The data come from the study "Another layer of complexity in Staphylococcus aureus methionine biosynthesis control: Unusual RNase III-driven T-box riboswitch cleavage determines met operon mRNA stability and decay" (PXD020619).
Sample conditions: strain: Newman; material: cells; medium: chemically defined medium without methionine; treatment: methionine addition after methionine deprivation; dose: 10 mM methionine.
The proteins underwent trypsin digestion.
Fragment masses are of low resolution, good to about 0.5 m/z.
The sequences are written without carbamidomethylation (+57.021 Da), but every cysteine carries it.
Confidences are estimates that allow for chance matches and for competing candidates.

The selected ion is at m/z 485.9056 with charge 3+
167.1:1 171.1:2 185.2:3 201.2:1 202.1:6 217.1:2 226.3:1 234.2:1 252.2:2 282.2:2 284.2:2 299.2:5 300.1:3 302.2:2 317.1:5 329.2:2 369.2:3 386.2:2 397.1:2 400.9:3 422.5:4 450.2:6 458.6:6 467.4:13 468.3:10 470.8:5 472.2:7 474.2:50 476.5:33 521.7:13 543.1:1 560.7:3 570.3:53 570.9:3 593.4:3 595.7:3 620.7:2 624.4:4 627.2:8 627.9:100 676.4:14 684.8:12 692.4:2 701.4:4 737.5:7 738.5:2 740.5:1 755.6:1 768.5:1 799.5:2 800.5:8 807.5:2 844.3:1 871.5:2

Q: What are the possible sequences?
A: SNDPVVYLEHM(+15.99)K(+8.01)
Estimated probability: 0.99

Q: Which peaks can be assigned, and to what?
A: 202.1 b2 | 317.1 b3 | 386.2 a4 | 397.1 b4-NH3 | 472.2 y7^2 | 521.7 y8^2 | 570.3 y9^2 | 627.9 y10^2 | 684.8 y11^2

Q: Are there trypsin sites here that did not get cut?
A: Count: 0.

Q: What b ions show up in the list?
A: b2 and b3.

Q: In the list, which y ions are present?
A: y7, y8, y9, y10 and y11.